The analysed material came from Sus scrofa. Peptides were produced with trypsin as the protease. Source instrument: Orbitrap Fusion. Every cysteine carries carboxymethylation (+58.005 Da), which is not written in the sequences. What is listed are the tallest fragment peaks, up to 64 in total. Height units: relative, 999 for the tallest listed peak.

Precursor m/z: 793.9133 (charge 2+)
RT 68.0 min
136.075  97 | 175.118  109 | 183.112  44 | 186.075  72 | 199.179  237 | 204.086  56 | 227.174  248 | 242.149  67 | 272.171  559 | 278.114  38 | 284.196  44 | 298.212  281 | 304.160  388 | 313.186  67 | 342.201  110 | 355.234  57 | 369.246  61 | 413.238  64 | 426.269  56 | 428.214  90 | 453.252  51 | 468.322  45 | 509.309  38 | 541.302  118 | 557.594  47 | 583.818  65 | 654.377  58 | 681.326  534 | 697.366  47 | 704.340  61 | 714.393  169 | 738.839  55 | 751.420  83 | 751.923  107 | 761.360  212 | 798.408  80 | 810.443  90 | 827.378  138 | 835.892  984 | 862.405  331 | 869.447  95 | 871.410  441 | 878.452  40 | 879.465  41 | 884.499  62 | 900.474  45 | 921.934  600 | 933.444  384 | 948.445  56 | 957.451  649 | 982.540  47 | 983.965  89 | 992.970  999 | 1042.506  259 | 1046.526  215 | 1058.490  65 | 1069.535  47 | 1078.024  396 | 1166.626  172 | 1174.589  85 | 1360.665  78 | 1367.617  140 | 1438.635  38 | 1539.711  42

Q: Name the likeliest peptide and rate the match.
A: LLDAQLATGGIM(ox)DPR (confidence 0.99)

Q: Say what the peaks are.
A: 175.118 is y1 | 199.179 is a2 | 227.174 is b2 | 272.171 is y2 | 313.186 is int. AQL | 342.201 is b3 | 413.238 is b4 | 428.214 is int. LDAQ | 541.302 is b5 | 654.377 is b6 | 704.340 is y6 | 761.360 is y7 | 798.408 is y8-CH4SO | 862.405 is y8 | 869.447 is y9-CH4SO | 933.444 is y9 | 1046.526 is y10 | 1174.589 is y11

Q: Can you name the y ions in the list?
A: y1, y2, y6, y7, y8, y9, y10 and y11.

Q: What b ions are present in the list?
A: b2, b3, b4, b5 and b6.

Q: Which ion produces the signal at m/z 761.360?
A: m/z 761.360, ion y7, the last 7 residues (GGIMDPR), charge 1+.

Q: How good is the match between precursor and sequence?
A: Against the calculated m/z of 793.9140, the error is -0.8 ppm.